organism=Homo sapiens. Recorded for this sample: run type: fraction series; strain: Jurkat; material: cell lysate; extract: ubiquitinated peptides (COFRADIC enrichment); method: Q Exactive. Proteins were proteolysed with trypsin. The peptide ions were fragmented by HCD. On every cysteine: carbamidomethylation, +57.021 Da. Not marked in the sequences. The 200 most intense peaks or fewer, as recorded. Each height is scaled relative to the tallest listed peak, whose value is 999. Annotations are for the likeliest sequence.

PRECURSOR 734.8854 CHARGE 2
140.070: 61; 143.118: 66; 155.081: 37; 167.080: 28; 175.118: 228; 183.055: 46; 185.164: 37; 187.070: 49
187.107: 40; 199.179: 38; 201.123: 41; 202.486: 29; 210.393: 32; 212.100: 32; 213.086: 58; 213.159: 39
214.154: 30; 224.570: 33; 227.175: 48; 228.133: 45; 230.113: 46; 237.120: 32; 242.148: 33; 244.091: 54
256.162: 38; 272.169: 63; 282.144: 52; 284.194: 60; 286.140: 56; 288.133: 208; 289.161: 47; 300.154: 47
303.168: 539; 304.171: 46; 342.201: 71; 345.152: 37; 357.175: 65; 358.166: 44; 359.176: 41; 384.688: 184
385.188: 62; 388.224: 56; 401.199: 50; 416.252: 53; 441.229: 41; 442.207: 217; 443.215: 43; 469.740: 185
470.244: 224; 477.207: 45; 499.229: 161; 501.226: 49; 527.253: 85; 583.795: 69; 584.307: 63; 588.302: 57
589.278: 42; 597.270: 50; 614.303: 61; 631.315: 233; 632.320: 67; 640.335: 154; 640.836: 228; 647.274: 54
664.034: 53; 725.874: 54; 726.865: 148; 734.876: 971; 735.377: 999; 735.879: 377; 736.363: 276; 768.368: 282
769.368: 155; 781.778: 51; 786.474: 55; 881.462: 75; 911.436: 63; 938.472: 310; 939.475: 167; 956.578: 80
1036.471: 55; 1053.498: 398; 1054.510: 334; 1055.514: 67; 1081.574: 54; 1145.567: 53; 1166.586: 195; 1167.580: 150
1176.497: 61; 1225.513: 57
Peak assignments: 175.118: y1, 199.179: int LL-CO, 227.175: int LL, 244.091: int NE, 286.140: int LDG, 289.161: y2, 303.168: b2, 304.171: b2 M+1, 342.201: int LLD, 384.688: y6²⁺, 385.188: y6²⁺ M+1, 388.224: y3, 416.252: b3, 441.229: y7²⁺, 469.740: y8²⁺, 527.253: y9²⁺, 583.795: y10²⁺, 588.302: b5, 631.315: y5, 632.320: y5 M+1, 640.335: y11²⁺, 640.836: y11²⁺ M+1, 725.874: parent-H2O²⁺, 734.876: parent²⁺, 735.377: parent²⁺ M+1, 735.879: parent²⁺ M+2, 768.368: y6, 769.368: y6 M+1, 881.462: y7, 938.472: y8, 939.475: y8 M+1, 1036.471: y9-NH3, 1053.498: y9, 1054.510: y9 M+1, 1055.514: y9 M+2, 1166.586: y10, 1167.580: y10 M+1
Shortlist:
#1 (ac)-FLLDGLHNEVNR - 0.90
Chemical formula: C65H101N19O20 | Theoretical neutral mass: 1467.7470 Da | Matched intensity: 67% | Protein: Ubiquitin carboxyl-terminal hydrolase 2 (USP2, O75604)